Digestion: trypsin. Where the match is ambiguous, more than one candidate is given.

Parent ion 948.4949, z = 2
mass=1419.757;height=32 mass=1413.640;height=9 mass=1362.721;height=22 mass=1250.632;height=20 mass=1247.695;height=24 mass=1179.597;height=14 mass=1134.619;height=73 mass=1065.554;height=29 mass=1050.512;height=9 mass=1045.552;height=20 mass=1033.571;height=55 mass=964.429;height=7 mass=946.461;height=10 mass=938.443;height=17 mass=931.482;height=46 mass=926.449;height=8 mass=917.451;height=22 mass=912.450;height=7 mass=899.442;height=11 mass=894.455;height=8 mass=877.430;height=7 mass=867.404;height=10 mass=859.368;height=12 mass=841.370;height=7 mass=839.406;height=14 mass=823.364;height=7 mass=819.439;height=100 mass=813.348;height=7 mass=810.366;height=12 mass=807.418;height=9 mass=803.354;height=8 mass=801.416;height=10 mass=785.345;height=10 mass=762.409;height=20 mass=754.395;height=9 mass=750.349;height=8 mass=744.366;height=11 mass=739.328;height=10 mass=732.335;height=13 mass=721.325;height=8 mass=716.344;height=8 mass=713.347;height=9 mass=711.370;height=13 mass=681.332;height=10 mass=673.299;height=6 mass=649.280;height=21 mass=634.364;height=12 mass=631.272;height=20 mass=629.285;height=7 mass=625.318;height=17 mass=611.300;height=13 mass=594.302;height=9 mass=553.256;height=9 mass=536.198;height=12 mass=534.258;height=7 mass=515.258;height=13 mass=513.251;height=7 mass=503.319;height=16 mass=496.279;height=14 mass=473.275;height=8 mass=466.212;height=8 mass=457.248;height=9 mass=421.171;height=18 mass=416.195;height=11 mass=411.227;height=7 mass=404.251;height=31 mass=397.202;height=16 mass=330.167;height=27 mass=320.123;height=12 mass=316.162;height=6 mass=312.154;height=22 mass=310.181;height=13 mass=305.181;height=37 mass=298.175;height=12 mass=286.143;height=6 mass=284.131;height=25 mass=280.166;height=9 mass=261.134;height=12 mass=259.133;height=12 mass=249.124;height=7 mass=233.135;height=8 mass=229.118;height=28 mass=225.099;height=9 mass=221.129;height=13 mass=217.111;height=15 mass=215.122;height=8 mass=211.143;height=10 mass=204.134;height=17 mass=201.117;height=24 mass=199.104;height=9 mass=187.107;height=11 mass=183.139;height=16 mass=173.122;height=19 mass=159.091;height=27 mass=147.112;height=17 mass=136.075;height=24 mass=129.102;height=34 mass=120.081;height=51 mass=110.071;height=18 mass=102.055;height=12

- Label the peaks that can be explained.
  147.112 y1 +K | 204.134 y2 +G | 305.181 y3 +T | 404.251 y4 +V | 503.319 y5 +V | 634.364 y6 +M | 762.409 y8 +GA | 819.439 y9 +G | 1033.571 y11 +TI | 1134.619 y12 +T | 1247.695 y13 +L | 1362.721 y14 +D | 1419.757 y15 +G | 229.118 b2 +ID | 330.167 b3 +T | 534.258 b5 +FG | 649.280 b6 +D | 129.102 y1-H2O | 187.107 y2-NH3 | 801.416 y9-H2O | 312.154 b3-H2O | 631.272 b6-H2O | 744.366 b7-H2O | 946.461 b9-H2O | 221.129 internal TF-CO | 249.124 internal TF | 320.123 internal FGD | 421.171 internal DTFG | 120.081 imm F

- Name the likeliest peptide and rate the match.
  {"IDTFGDLTTIGGAMVVTGK": "very high, 99%"}

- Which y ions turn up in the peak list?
  y1, y2, y3, y4, y5, y6, y8, y9, y11, y12, y13, y14 and y15.